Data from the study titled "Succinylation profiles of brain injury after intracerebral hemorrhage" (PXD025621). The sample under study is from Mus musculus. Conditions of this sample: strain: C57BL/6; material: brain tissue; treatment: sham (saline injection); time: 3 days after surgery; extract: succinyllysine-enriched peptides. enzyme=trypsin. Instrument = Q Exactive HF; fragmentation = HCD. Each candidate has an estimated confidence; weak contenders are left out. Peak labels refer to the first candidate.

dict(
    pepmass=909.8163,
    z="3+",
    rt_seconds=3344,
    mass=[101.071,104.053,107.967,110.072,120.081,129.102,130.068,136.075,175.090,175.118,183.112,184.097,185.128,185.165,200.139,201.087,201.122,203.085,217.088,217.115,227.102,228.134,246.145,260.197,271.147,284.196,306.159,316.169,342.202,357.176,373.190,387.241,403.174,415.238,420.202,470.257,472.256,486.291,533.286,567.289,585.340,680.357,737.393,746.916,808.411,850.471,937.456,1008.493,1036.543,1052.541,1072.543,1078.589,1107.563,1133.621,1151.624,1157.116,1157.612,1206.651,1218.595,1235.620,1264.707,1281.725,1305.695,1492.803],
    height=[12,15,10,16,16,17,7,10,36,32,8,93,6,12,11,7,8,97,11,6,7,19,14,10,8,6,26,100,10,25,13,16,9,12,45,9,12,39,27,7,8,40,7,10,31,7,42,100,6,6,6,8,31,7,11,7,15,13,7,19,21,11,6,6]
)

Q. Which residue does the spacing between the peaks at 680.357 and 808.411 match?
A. The difference is 128.054, which corresponds to glutamine (Q), residue mass 128.059.

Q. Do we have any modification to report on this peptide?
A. Yes. Modification(s): succinylation on K14.

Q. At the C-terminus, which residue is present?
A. Arginine, i.e. R.

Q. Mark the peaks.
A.
175.118  y1+ +R
306.159  y2+ +M
420.202  y3+ +N
533.286  y4+ +L
680.357  y5+ +F
808.411  y6+ +Q
937.456  y7+ +E
1008.493  y8+ +A
1107.563  y9+ +V
1235.620  y10+ +Q
1157.116  y20++
1206.651  y21++ +V
203.085  b2+ +MA
316.169  b3+ +L
415.238  b4+ +V
472.256  b5+ +G
585.340  b6+ +L
1052.541  b11+
1151.624  b12+ +V
1264.707  b13+ +L
1492.803  b14+ +K(+100.02)
746.916  b14++
403.174  y3-NH3+
1218.595  y10-NH3+
1133.621  b12-H2O+
175.090  a2+
387.241  a4+
185.128  int AL
200.139  int QV-CO
201.087  int AE
228.134  int QV
284.196  int ALV
342.202  int LK(+100.02)
357.176  int K(+100.02)Q
470.257  int LK(+100.02)Q
101.071  immonium Q
104.053  immonium M
110.072  immonium H
120.081  immonium F
1157.612  y20++ 13C

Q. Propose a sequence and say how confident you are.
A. MALVGLGVSHSVLK(+100.02)QVAEQFLNMR
Reliability: very strong